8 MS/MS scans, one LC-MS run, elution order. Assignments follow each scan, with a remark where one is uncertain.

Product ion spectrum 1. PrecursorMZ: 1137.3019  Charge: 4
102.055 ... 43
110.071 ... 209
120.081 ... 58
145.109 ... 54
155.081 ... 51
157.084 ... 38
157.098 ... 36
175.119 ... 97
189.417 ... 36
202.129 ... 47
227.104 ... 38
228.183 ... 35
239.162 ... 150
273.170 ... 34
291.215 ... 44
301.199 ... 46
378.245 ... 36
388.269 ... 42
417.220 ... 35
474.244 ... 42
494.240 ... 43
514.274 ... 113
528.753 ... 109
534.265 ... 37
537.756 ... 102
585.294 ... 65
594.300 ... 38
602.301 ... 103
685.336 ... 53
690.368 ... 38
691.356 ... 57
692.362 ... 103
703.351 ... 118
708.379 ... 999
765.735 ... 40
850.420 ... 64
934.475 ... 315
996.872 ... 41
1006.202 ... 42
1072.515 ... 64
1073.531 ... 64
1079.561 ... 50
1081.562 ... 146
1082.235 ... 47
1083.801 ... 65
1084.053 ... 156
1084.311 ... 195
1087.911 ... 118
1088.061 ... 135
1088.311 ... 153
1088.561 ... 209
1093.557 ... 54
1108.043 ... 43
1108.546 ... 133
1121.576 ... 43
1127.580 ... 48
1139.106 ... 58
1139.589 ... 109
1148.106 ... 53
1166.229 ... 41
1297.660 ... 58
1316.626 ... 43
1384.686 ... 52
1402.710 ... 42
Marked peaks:
m/z 102.055: imm(E)
m/z 110.071: imm(H)
m/z 120.081: imm(F)
m/z 145.109: tag ion
m/z 155.081: internal PG
m/z 175.119: y1
m/z 202.129: b1
m/z 227.104: internal PE
m/z 273.170: b2
m/z 417.220: b4
m/z 474.244: b5
m/z 494.240: b9^2
m/z 514.274: y5
m/z 528.753: b10-H3PO4^2
m/z 534.265: internal PPPGQG
m/z 585.294: b11-H3PO4^2
m/z 594.300: y6-NH3
m/z 602.301: b6
m/z 685.336: b7-H2O
m/z 691.356: y7-NH3
m/z 692.362: b13-H3PO4^2
m/z 703.351: b7
m/z 708.379: y7
m/z 850.420: b8
m/z 934.475: y9
m/z 1093.557: y29^3
m/z 1121.576: b20-NH3^2
m/z 1316.626: y13-H3PO4
Leading candidate: (+144.10)-GASGGQTFHS(+79.97)LLTASLPPRRDSTEAPK(+144.10)PESS(+79.97)PEPPPGQGR isolated at M+1 (0.35); else (+144.10)-GASGGQTFHS(+79.97)LLTASLPPRRDS(+79.97)TEAPK(+144.10)PESSPEPPPGQGR isolated at M+1 (0.15); else (+144.10)-GASGGQTFHS(+79.97)LLTAS(+79.97)LPPRRDSTEAPK(+144.10)PESSPEPPPGQGR isolated at M+1 (0.15); else (+144.10)-GASGGQTFHS(+79.97)LLTASLPPRRDST(+79.97)EAPK(+144.10)PESSPEPPPGQGR isolated at M+1 (0.10); else another sequence or form (0.25)
Localization is not certain.

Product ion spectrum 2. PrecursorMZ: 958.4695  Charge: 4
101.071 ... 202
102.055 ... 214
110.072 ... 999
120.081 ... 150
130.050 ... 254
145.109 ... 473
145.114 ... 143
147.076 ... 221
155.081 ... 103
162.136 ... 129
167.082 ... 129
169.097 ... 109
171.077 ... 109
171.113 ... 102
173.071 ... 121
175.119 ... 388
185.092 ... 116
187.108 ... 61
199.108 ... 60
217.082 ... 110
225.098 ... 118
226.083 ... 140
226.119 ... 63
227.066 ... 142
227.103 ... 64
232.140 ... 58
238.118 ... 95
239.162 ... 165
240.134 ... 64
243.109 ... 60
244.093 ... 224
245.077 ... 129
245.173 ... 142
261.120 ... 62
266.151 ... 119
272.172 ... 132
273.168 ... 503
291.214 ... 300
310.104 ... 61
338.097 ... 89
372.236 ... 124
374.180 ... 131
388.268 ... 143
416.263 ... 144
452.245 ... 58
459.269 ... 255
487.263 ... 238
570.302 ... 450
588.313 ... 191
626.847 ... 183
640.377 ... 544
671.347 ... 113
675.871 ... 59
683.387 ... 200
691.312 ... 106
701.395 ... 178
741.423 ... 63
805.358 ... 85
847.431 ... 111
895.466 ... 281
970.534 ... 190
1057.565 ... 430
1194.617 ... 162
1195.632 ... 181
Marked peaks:
m/z 101.071: imm(Q)
m/z 102.055: imm(E)
m/z 110.072: imm(H)
m/z 145.109: tag ion
m/z 175.119: y1
m/z 232.140: y2
m/z 245.173: a1
m/z 273.168: b1
m/z 640.377: y6
m/z 671.347: b5
m/z 691.312: b13-H3PO4^2
m/z 741.423: y7
m/z 805.358: b15-H3PO4^2
m/z 970.534: y10
m/z 1057.565: y11
m/z 1194.617: y12
Leading candidate: (+144.10)-QPTAEGS(+79.97)GSDTHSVESLTAQNLSLHSGTATPPLTGR isolated at M+2 (0.35); else (+144.10)-QPTAEGSGS(+79.97)DTHSVESLTAQNLSLHSGTATPPLTGR isolated at M+2 (0.20); else (+144.10)-QPTAEGSGSDT(+79.97)HSVESLTAQNLSLHSGTATPPLTGR isolated at M+2 (0.15); else (+144.10)-QPTAEGSGSDTHS(+79.97)VESLTAQNLSLHSGTATPPLTGR isolated at M+2 (0.10); else another sequence or form (0.20)
Localization is not certain.

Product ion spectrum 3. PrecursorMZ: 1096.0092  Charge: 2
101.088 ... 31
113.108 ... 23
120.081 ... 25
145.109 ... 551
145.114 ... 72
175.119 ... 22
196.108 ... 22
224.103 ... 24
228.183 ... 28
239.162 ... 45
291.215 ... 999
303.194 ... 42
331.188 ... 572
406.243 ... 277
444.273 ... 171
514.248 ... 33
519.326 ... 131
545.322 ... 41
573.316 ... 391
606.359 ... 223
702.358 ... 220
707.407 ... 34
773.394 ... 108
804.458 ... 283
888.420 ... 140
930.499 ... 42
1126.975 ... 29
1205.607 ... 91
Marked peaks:
m/z 145.109: tag ion
m/z 291.215: y1
m/z 303.194: a1
m/z 331.188: b1
m/z 406.243: y2
m/z 444.273: b2
m/z 514.248: internal PTSID
m/z 519.326: y3
m/z 545.322: a3
m/z 573.316: b3
m/z 606.359: y4
m/z 702.358: b4
m/z 707.407: y5
m/z 773.394: b5
m/z 804.458: y6
m/z 888.420: b6
m/z 930.499: y8-H3PO4
m/z 1205.607: y11-H3PO4
Leading candidate: (+144.10)-WLEEADSSTGS(+79.97)PTSIDK(+144.10) (0.85); else another sequence or form (0.15)
Modifications: an iTRAQ 4-plex tag on the N-terminus, phosphorylation on S11 and an iTRAQ 4-plex tag on K17
Mass error: +3.0 ppm
Bonds covered: 12 of 16
Residues the ladder does not order: S7-S11

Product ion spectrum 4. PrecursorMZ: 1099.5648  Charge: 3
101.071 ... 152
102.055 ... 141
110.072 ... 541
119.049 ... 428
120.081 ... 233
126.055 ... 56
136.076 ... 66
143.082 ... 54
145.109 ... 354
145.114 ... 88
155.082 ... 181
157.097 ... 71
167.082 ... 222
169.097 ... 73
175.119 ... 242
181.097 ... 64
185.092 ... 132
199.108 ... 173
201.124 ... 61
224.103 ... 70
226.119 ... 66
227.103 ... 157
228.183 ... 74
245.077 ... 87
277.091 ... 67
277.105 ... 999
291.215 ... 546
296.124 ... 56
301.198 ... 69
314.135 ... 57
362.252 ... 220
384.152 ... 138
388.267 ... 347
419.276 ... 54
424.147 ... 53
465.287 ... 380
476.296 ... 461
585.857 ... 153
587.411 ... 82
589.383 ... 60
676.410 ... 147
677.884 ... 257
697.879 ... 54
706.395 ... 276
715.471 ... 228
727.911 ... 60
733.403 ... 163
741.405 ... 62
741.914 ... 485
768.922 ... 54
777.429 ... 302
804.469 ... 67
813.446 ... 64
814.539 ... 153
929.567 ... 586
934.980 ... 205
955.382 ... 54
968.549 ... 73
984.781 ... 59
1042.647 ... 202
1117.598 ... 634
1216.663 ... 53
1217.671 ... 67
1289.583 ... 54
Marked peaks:
m/z 101.071: imm(Q)
m/z 102.055: imm(E)
m/z 143.082: internal AA
m/z 145.109: tag ion
m/z 157.097: internal PS-CO
m/z 167.082: internal PS-H2O
m/z 185.092: internal PS
m/z 201.124: internal SL
m/z 245.077: internal ED
m/z 291.215: y1
m/z 296.124: internal PSE-H2O
m/z 314.135: internal PSE
m/z 419.276: y2
m/z 465.287: b6^2
m/z 476.296: y3
m/z 585.857: b8^2
m/z 587.411: b3
m/z 589.383: y4
m/z 676.410: y5
m/z 677.884: b10-H3PO4^2
m/z 706.395: b11-H3PO4^2
m/z 715.471: b4
m/z 741.914: b12-H3PO4^2
m/z 777.429: b13-H3PO4^2
m/z 804.469: y6
m/z 814.539: b5
m/z 929.567: b6
m/z 934.980: b16-H3PO4^2
m/z 1042.647: b7
m/z 1117.598: y9
m/z 1216.663: y10
m/z 1217.671: y10+i
Leading candidate: (+144.10)-K(+144.10)GLQVDLQS(+79.97)DGAAAEDIVPSEQSLGQK(+144.10) isolated at M+1 (0.99)
Modifications: an iTRAQ 4-plex tag on the N-terminus, an iTRAQ 4-plex tag on K1, phosphorylation on S9 and an iTRAQ 4-plex tag on K27
Bonds covered: 14 of 26
Species: Mus musculus
Residues the ladder does not order: K1-L3, S9-I17, P19-E21

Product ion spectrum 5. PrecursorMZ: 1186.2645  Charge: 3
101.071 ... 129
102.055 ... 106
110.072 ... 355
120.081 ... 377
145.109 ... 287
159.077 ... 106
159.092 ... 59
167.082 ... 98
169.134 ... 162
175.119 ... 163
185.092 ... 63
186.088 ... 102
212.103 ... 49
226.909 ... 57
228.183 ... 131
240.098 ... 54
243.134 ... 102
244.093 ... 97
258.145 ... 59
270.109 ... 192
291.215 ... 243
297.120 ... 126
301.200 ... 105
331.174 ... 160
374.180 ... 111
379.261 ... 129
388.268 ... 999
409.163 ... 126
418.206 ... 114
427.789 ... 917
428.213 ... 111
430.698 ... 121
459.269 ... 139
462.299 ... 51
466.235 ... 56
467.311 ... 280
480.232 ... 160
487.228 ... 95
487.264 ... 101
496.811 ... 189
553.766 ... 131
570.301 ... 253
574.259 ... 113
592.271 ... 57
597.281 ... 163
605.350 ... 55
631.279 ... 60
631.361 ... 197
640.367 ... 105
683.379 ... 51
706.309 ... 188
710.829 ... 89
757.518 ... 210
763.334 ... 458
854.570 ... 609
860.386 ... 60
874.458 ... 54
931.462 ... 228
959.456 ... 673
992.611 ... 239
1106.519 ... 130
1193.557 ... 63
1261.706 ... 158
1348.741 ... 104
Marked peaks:
m/z 101.071: imm(Q)
m/z 102.055: imm(E)
m/z 120.081: imm(F)
m/z 145.109: tag ion
m/z 159.077: internal TG
m/z 167.082: internal SP-H2O
m/z 185.092: internal SP
m/z 186.088: internal QG
m/z 212.103: internal GGP
m/z 243.134: internal LE
m/z 258.145: internal GLS
m/z 270.109: internal PGD
m/z 291.215: y1
m/z 331.174: b2
m/z 379.261: y4^2
m/z 388.268: y2
m/z 418.206: b3
m/z 427.789: y5^2
m/z 428.213: internal LEQG
m/z 462.299: y6-H3PO4^2
m/z 467.311: internal PPK(+144.10)
m/z 487.228: b4-H2O
m/z 574.259: b5-H2O
m/z 592.271: b5
m/z 631.279: b6-H2O
m/z 640.367: y10-H3PO4^2
m/z 706.309: b7
m/z 757.518: y4
m/z 763.334: b8
m/z 854.570: y5
m/z 860.386: b9
m/z 931.462: a10
m/z 959.456: b10
m/z 1106.519: b11
m/z 1193.557: b12
Leading candidate: (+144.10)-ADSSSGGGPVFSSTGILEQGLSPGDSS(+79.97)PPK(+144.10)PK(+144.10) isolated at M+1 (0.85); else another sequence or form (0.15)
Modifications: an iTRAQ 4-plex tag on the N-terminus, phosphorylation on S27, an iTRAQ 4-plex tag on K30 and an iTRAQ 4-plex tag on K32
Bonds covered: 13 of 31
Species: Mus musculus
Residues the ladder does not order: A1-D2, S13-S27, P29-K30

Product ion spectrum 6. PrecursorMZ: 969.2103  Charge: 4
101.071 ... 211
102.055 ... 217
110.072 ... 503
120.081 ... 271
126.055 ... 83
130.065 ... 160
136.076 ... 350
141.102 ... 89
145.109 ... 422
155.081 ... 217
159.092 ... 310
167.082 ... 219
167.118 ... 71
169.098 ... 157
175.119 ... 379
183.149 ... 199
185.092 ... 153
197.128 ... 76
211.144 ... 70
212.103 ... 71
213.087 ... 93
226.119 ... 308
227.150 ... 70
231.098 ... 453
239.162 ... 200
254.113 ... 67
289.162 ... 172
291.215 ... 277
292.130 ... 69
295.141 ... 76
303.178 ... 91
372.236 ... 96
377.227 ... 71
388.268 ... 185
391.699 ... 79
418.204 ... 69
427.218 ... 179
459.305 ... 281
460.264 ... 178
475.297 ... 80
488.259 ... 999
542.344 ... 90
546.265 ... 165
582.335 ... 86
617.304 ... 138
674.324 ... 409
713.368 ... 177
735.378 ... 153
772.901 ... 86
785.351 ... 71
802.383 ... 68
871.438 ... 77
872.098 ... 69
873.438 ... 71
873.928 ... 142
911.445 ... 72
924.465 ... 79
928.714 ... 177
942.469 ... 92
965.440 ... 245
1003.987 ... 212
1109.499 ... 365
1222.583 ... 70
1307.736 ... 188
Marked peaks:
m/z 101.071: imm(Q)
m/z 102.055: imm(E)
m/z 120.081: imm(F)
m/z 136.076: imm(Y)
m/z 145.109: tag ion
m/z 159.092: imm(W)
m/z 175.119: y1
m/z 226.119: internal QP
m/z 289.162: y2
m/z 292.130: internal YQ
m/z 303.178: b2
m/z 418.204: y3
m/z 460.264: a4
m/z 488.259: b4
m/z 546.265: y4
m/z 617.304: y5
m/z 674.324: y6
m/z 713.368: b6
m/z 772.901: b14^2
m/z 785.351: y7-NH3
m/z 802.383: y7
m/z 871.438: b8
m/z 873.438: b16-NH3^2
m/z 924.465: b9-H2O
m/z 942.469: b9
m/z 965.440: y8
m/z 1003.987: b18^2
m/z 1109.499: y10
m/z 1222.583: y11
Leading candidate: (+144.10)-ASGQPQSAAASGDK(+144.10)AFEDWLNDDLGSYQGAQENR isolated at M+2 (0.90); else (+144.10)-ASGQPQSAAASGDK(+144.10)AFEDWLN(+0.98)DDLGSYQGAQENR isolated at M+1 (0.10)
Either deamidation, or the instrument picked a heavier isotope.
Modifications: an iTRAQ 4-plex tag on the N-terminus and an iTRAQ 4-plex tag on K14
Bonds covered: 17 of 33
Species: Mus musculus
Residues the ladder does not order: A1-S2, G3-Q4, P5-Q6, S7-A8, A10-K14, A15-D18, W19-D23, G25-S26

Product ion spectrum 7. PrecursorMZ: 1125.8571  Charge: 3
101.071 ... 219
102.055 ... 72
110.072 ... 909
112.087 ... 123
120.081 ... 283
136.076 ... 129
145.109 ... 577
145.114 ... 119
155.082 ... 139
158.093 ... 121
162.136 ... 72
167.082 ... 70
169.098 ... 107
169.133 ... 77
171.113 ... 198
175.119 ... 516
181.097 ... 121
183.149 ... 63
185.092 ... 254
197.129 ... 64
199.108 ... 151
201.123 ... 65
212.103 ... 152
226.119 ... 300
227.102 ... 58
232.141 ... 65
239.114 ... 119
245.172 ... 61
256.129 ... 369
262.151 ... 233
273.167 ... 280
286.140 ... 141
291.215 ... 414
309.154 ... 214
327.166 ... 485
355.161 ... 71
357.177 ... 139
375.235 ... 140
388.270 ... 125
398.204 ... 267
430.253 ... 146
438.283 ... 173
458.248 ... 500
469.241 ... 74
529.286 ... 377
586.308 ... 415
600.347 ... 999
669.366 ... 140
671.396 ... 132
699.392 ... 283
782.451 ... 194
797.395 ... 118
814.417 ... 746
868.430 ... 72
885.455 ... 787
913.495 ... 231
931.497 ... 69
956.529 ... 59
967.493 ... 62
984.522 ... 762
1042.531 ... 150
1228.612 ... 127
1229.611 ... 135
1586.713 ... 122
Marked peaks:
m/z 101.071: imm(Q)
m/z 102.055: imm(E)
m/z 110.072: imm(H)
m/z 112.087: imm(R-NH3)
m/z 145.109: tag ion
m/z 158.093: y1-NH3
m/z 169.133: internal VP-CO
m/z 171.113: internal GL
m/z 175.119: y1
m/z 181.097: internal PT-H2O
m/z 197.129: internal VP
m/z 199.108: internal PT
m/z 201.123: internal LS
m/z 226.119: internal PQ
m/z 239.114: internal TH
m/z 245.172: a1
m/z 262.151: y2
m/z 273.167: b1
m/z 286.140: internal GLD
m/z 309.154: internal PTQ-H2O
m/z 327.166: internal PTQ
m/z 357.177: internal AGLD
m/z 375.235: y3
m/z 398.204: internal PTQA
m/z 430.253: a3
m/z 458.248: b3
m/z 469.241: internal PTQAA
m/z 529.286: b4
m/z 586.308: b5
m/z 600.347: y5
m/z 669.366: y6-H3PO4
m/z 671.396: a6
m/z 699.392: b6
m/z 782.451: y7-H3PO4
m/z 797.395: b7-NH3
m/z 814.417: b7
m/z 868.430: b8-NH3
m/z 885.455: b8
m/z 913.495: y8-H3PO4
m/z 956.529: a9
m/z 967.493: b9-NH3
m/z 984.522: b9
m/z 1042.531: y9-H3PO4
m/z 1228.612: y10-H3PO4
m/z 1229.611: y10-H3PO4+i
Leading candidate: (+144.10)-QGQAGLDAVPTQAATHDNEWEMLS(+79.97)PQLSR isolated at M+1 (0.90); else (+144.10)-QGQAGLDAVPTQ(+0.98)AATHDNEWEMLS(+79.97)PQLSR (0.05)
Either deamidation, or the instrument picked a heavier isotope.
Modifications: an iTRAQ 4-plex tag on the N-terminus and phosphorylation on S24
Bonds covered: 12 of 28
Species: Mus musculus
Residues the ladder does not order: G2-Q3, P10-S24, P25-Q26

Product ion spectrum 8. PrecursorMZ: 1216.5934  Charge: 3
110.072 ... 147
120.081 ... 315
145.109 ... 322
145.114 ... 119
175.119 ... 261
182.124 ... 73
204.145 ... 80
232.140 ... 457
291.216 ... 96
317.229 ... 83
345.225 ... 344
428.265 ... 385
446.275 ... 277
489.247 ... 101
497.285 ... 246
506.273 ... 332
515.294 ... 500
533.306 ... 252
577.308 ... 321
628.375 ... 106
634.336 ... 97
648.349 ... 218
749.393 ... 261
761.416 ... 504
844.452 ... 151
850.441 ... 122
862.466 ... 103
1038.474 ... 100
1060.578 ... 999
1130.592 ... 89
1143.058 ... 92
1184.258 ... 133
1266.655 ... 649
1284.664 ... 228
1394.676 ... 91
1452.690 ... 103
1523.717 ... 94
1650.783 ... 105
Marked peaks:
m/z 110.072: imm(H)
m/z 120.081: imm(F)
m/z 145.109: tag ion
m/z 175.119: y1
m/z 204.145: a1
m/z 232.140: b1
m/z 317.229: a2
m/z 345.225: b2
m/z 428.265: b3-H2O
m/z 446.275: b3
m/z 489.247: y4-NH3
m/z 506.273: y4
m/z 515.294: b4-H2O
m/z 533.306: b4
m/z 577.308: y5
m/z 628.375: b5-H2O
m/z 648.349: y6
m/z 749.393: y7
m/z 761.416: b6
m/z 844.452: b7-H2O
m/z 850.441: y8
m/z 862.466: b7
m/z 1060.578: y10
m/z 1266.655: y12-H3PO4
Leading candidate: (+144.10)-SLTSLDTALAELRDNHSQADHS(+79.97)PLTTAAPFSR isolated at M+1 (0.45); else (+144.10)-SLTSLDTALAELRDNHS(+79.97)QADHSPLTTAAPFSR isolated at M+1 (0.35); else (+144.10)-SLTSLDT(+79.97)ALAELRDNHSQADHSPLTTAAPFSR isolated at M+1 (0.05); else another sequence or form (0.15)
Localization is not certain.

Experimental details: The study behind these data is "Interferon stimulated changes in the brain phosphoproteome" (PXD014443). Species: Mus musculus. Sample conditions: material: primary astrocytes; extract: singly phosphorylated peptides; fraction: 2. Cleaved with trypsin. What were the spectra measured on? Q Exactive.